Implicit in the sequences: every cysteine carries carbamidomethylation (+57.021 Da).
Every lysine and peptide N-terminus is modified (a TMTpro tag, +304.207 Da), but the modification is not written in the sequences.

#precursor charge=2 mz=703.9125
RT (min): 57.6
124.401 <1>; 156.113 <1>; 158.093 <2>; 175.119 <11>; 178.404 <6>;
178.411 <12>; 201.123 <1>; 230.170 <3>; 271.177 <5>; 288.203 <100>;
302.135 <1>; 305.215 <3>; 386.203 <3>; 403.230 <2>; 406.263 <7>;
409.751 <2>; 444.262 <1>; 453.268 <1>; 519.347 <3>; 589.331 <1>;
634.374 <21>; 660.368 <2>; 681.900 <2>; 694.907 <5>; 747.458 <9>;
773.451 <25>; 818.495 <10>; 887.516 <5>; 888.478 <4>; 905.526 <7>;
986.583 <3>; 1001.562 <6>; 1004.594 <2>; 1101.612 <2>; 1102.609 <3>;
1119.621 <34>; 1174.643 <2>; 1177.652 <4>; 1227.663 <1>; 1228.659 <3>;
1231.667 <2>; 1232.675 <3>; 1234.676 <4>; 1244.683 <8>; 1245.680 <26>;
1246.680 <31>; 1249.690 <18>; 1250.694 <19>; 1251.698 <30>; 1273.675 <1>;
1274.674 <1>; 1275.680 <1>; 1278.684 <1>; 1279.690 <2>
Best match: TLDLASVDLR (0.99)
Calculated mass: 1405.8101 Da | Precursor error: +0.2 ppm | Matched intensity: 58% | Cleavages seen: 9 of 9 | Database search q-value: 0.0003 | Source protein: Cerebral dopamine neurotrophic factor (CDNF, Q49AH0) | Measured neutral mass: 1405.810 Da
Peak identities: y1-NH3+ at 158.093; y1+ at 175.119; y2-NH3+ at 271.177; y2+ at 288.203; int(SVD) at 302.135; tag ion at 305.215; y3-NH3+ at 386.203; y3+ at 403.230; b1+ at 406.263; b2+ at 519.347; y5+ at 589.331; b3+ at 634.374; y6+ at 660.368; prec-H2O++ at 694.907; b4+ at 747.458; y7+ at 773.451; b5+ at 818.495; b6-H2O+ at 887.516; y8+ at 888.478; b6+ at 905.526; b7-H2O+ at 986.583; y9+ at 1001.562; b7+ at 1004.594; b8-H2O+ at 1101.612; b8+ at 1119.621

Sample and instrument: Sample source (organism): Homo sapiens. Experimental condition: strain: HCT116; material: cell lysate; extract: soluble fraction after 48-58 °C heat gradient; multiplexed treatments: water control, O-acetyl-ADP-ribose, ADP-ribose, nicotinamide, NAD, AMP (1 mM each). Proteolytic enzyme: trypsin. The instrument in this experiment was Orbitrap Fusion Lumos; ions were fragmented by HCD.